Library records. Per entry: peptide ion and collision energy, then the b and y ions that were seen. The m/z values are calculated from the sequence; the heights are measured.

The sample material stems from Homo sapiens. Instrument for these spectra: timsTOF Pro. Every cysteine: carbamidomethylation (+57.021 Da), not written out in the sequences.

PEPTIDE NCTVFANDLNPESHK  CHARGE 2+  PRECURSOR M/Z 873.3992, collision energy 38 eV
275.0808 789 b2
371.2037 804 y3
376.1285 999 b3
475.1970 473 b4
597.2991 458 y5
693.3025 496 b6
711.3420 270 y6
824.4261 436 y7
939.4531 158 y8
1053.4960 961 y9
1124.5331 668 y10
1271.6014 608 y11

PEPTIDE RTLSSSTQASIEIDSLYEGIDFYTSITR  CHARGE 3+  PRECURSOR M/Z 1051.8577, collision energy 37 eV
367.1956 358 b7 2+
389.2507 400 y3
466.7434 520 b9 2+
476.2827 442 y4
501.7482 305 y8 2+
577.3304 583 y5
631.3228 568 b12 2+
687.8648 657 b13 2+
732.8539 515 y12 2+
733.3839 110 b7
740.3937 620 y6
745.3783 547 b14 2+
788.8943 363 b15 2+
789.3959 468 y13 2+
845.4363 321 b16 2+
861.4424 389 b8
887.4622 273 y7
890.4254 347 y15 2+
926.9680 458 b17 2+
932.4796 999 b9
991.4893 436 b18 2+
1002.4891 163 y8
1019.5116 279 b10
1020.0000 279 b19 2+
1076.5420 631 b20 2+
1132.5957 352 b11
1134.0555 400 b21 2+
1172.5946 326 y10
1207.5897 479 b22 2+
1261.6383 342 b12
1301.6372 289 y11
1374.7223 458 b13
1464.7006 400 y12
1576.7812 368 b15

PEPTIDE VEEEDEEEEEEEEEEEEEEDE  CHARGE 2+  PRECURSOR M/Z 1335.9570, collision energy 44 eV
521.1725 234 y4
650.2151 999 y5
779.2578 595 y6
1166.3855 489 y9
1553.5133 935 y12

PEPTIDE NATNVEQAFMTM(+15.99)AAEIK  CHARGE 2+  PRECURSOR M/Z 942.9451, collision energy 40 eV
260.1969 386 y2
389.2395 369 y3
401.1779 426 b4
500.2463 965 b5
629.2889 375 b6
678.3491 585 y6
757.3475 454 b7
779.3968 999 y7
828.3846 352 b8
910.4373 545 y8
975.4531 210 b9
1128.5427 375 y10
1385.6439 346 y12

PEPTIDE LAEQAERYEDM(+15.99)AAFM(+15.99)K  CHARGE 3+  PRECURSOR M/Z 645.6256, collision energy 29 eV
294.1482 362 y2
314.1711 838 b3
441.2166 617 y3
442.2296 530 b4
512.2537 570 y4
513.2667 999 b5
545.7618 939 b9 2+
583.2908 409 y5
603.2753 932 b10 2+
647.2838 979 y10 2+
676.7930 738 b11 2+
711.8051 879 y11 2+
712.3115 778 b12 2+
730.3262 469 y6
747.3236 852 y12 2+
747.8301 965 b13 2+
798.4105 429 b7
811.3529 684 y13 2+
845.3532 127 y7
875.8742 469 y14 2+
894.8820 583 b15 2+
911.3928 644 y15 2+

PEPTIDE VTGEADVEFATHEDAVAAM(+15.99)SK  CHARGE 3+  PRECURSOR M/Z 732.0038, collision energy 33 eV
234.1448 356 y2
381.1802 432 y3
387.1874 375 b4
452.2173 161 y4
458.2245 391 b5
469.2184 183 y9 2+
523.2545 366 y5
537.7479 261 y10 2+
573.2515 277 b6
588.2717 388 y11 2+
622.3229 400 y6
623.7903 259 y12 2+
629.2910 180 b12 2+
672.3199 66 b7
693.3600 296 y7
697.3245 495 y13 2+
751.3257 378 b14 2+
761.8458 649 y14 2+
801.3625 154 b8
808.3869 460 y8
811.3799 999 y15 2+
868.8934 599 y16 2+
871.8970 145 b17 2+
904.4120 712 y17 2+
937.4295 533 y9
948.4309 139 b9
968.9333 205 y18 2+
997.4440 892 y19 2+
1047.9679 435 y20 2+
1074.4884 195 y10
1175.5361 214 y11
1246.5732 243 y12
1621.7527 173 y15

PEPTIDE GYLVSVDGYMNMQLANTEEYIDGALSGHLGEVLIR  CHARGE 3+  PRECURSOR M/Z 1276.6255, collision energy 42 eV
334.1761 602 b3
619.3450 785 b6
734.3719 999 b7
775.4385 801 y15 2+
791.3934 762 b8
856.9702 503 y16 2+
1547.7522 374 y28 2+

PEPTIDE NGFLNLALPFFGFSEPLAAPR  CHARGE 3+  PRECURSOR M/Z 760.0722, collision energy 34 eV
272.1717 462 y2
312.6950 515 y6 2+
319.1401 371 b3
343.2088 235 y3
414.2459 337 y4
494.2665 462 y9 2+
527.3300 416 y5
624.3828 999 y6
659.3511 220 b6
669.8457 405 y12 2+
718.3721 526 y13 2+
730.3882 178 b7
753.4254 231 y7
774.9141 204 y14 2+
810.4327 261 y15 2+
840.4574 250 y8
843.4723 356 b8
987.5258 295 y9
1044.5472 257 y10
1087.5935 208 b10
1191.6157 34 y11
1435.7368 117 y13

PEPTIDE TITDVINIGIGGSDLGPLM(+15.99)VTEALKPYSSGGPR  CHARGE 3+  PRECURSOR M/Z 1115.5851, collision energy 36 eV
316.1867 372 b3
431.2137 362 b4
530.2820 32 b5
531.2905 218 y10 2+
643.3661 458 b6
681.8542 294 y13 2+
757.4091 419 b7
804.9061 286 y15 2+
820.3948 190 y8
870.4931 601 b8
909.9745 82 y17 2+
927.5146 204 b9
938.4853 426 y18 2+
995.0273 498 y19 2+
1040.5986 294 b10
1052.5408 218 y20 2+
1096.0568 616 y21 2+
1097.6201 143 b11
1124.5675 311 y22 2+
1153.0782 480 y23 2+
1154.6416 175 b12
1209.6204 236 y24 2+
1238.1310 999 y25 2+
1263.1802 387 b25 2+
1294.6731 430 y26 2+
1351.6946 204 y27 2+
1356.7006 132 b14
1408.2366 294 y28 2+
1515.2843 247 y30 2+
1526.8060 179 b16